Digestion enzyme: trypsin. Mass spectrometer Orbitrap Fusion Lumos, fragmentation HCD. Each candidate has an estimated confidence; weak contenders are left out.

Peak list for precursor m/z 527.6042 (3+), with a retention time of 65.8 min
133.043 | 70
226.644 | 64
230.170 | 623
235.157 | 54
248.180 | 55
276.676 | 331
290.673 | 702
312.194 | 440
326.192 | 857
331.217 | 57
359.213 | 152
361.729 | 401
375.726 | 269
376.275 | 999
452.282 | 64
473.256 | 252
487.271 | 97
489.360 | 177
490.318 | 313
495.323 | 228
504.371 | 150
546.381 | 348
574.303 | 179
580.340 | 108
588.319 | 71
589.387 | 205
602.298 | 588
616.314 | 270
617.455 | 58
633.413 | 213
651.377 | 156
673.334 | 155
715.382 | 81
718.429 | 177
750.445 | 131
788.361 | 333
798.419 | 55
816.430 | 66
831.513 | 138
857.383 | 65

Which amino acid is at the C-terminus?
K, lysine.

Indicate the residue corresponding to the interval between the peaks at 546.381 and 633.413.
The residue matching the gap of 87.032 is serine (S), residue mass 87.032.

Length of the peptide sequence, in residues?
10 residues.

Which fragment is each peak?
- 376.275: y1
- 489.360: y2
- 546.381: y3
- 633.413: y4
- 359.213: b1
- 473.256: b2
- 602.298: b3
- 673.334: b4
- 788.361: b5
- 331.217: a1
- 574.303: a3
- 133.043: imm(C(cam))
- 230.170: cleaved tag

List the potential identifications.
[+229.1629]-ENEADC[+57.0215]SGLK[+229.1629]
Estimated probability: 99%

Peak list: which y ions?
y1, y2, y3 and y4.

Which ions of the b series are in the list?
b1, b2, b3, b4 and b5.